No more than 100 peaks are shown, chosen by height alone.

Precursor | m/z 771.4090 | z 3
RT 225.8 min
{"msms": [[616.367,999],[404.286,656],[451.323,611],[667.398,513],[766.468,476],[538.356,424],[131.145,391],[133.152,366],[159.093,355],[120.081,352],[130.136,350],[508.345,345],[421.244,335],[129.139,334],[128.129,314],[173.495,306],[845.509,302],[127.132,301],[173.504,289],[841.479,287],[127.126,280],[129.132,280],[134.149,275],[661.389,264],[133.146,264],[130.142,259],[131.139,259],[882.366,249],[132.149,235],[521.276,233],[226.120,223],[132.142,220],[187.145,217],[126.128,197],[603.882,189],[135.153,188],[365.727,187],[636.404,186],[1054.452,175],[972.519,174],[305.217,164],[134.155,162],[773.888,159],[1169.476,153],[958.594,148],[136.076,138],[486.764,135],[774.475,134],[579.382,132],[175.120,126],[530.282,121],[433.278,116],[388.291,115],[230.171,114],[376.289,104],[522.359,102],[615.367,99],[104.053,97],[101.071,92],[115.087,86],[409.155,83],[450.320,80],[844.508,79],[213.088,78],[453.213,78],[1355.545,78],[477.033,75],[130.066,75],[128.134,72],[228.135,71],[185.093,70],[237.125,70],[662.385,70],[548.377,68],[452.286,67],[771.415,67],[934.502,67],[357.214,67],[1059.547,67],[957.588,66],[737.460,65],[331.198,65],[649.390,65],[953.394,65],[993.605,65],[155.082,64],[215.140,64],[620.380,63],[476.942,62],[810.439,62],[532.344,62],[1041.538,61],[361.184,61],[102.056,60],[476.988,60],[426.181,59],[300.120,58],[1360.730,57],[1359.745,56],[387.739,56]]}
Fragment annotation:
451.323	y1 +K[TMTpro]
538.356	y2 +S
667.398	y3 +E
766.468	y4 +V
993.605	y6 +NL
404.286	b1 +[TMTpro]-V
616.367	b3 +PD
841.479	b5 +PQ
972.519	b6 +M
1059.547	b7 +S
649.390	y3-H2O
1041.538	b7-H2O
376.289	a1
771.415	parent^3
101.071	imm(Q)
102.056	imm(E)
104.053	imm(M)
305.217	whole tag
126.128	reporter ion
127.126	reporter ion
127.132	reporter ion
128.129	reporter ion
128.134	reporter ion
129.132	reporter ion
129.139	reporter ion
130.136	reporter ion
130.142	reporter ion
131.139	reporter ion
131.145	reporter ion
132.142	reporter ion
132.149	reporter ion
133.146	reporter ion
133.152	reporter ion
134.149	reporter ion
134.155	reporter ion
135.153	reporter ion
Top candidate: [TMTpro]-VPDPQMSMENLVESK[TMTpro]
Chance of being right: 0.99
Calculated monoisotopic mass: 2311.2049 Da | Intensity explained: 54% | Cleavages seen: 10 of 14 | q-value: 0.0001 | Taxon: Mus musculus | Measured neutral mass: 2311.205 Da | Residues the ladder does not order: P2-D3, P4-Q5, M8-E9, N10-L11

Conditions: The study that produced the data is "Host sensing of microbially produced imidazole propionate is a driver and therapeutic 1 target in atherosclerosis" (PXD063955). The sample is from Mus musculus. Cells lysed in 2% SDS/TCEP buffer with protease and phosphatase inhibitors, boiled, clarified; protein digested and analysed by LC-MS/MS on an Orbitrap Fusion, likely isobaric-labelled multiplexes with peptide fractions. The proteins underwent trypsin digestion. Note that the data were acquired on Orbitrap Fusion with HCD fragmentation.